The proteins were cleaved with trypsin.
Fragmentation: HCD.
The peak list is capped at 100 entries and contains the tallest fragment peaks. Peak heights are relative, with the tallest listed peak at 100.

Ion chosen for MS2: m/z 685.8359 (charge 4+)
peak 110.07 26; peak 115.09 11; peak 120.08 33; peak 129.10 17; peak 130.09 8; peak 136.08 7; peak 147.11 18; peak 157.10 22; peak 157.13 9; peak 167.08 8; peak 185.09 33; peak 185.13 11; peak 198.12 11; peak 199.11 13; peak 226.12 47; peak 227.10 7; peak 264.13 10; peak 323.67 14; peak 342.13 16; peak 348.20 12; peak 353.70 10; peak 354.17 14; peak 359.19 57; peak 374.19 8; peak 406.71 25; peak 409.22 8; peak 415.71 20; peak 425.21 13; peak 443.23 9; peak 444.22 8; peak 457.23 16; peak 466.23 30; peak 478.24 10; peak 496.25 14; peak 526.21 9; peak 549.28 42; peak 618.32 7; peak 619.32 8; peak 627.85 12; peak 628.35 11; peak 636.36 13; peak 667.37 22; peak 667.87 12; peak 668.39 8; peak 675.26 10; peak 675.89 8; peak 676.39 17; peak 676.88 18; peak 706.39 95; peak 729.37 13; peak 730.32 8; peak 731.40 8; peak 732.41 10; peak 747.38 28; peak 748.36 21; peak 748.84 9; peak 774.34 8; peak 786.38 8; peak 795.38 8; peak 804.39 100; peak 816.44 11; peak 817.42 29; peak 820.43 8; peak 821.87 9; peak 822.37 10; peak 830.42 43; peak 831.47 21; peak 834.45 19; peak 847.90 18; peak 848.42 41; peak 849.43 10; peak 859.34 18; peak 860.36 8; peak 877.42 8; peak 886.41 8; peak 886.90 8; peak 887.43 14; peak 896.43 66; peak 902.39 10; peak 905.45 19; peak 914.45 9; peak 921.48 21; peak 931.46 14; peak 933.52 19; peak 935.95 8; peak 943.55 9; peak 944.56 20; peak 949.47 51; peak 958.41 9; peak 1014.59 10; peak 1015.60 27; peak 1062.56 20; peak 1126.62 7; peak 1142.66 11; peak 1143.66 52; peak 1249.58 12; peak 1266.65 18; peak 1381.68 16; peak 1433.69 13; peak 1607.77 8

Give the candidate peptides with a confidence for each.
TGRYAPTTTPSPEDGFEVQPLHPDK
ID confidence: 0.99

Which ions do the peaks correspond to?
[(804.39, "y14^2"), (706.39, "y6"), (896.43, "y16^2"), (359.19, "y3"), (949.47, "b9"), (226.12, "internal QP"), (830.42, "b8-18"), (549.28, "b5"), (848.42, "b8"), (120.08, "imm F"), (185.09, "internal PS"), (466.23, "b9-18^2"), (817.42, "y7-17"), (747.38, "b7"), (110.07, "imm H"), (157.10, "internal PS-28"), (921.48, "a9"), (1062.56, "y9"), (415.71, "b8-18^2"), (834.45, "y7"), (933.52, "y8"), (847.90, "y15^2"), (147.11, "y1"), (1266.65, "y11"), (129.10, "y1-18"), (342.13, "internal PED"), (1381.68, "y12"), (887.43, "y16-18^2"), (496.25, "y4"), (323.67, "b6^2"), (931.46, "b9-18"), (729.37, "b7-18"), (199.11, "internal PT"), (348.20, "internal PLH"), (198.12, "internal QP-28"), (816.44, "y7-18"), (675.26, "internal PEDGFE"), (478.24, "b4"), (353.70, "y6^2"), (526.21, "internal PSPED"), (130.09, "y1-17"), (795.38, "y14-18^2"), (1607.77, "y14"), (374.19, "b7^2"), (409.22, "y7-17^2"), (820.43, "a8"), (167.08, "internal PS-18"), (227.10, "internal PE"), (136.08, "imm Y")]

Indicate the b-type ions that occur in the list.
b4, b5, b6, b7, b8 and b9.

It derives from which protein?
Sodium- and chloride-dependent glycine transporter 1 (Slc6a9, P28571, Mus musculus), residues 649 to 673.

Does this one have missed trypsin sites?
n = 1; after R3.

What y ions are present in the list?
y1, y3, y4, y6, y7, y8, y9, y11, y12, y14, y15 and y16.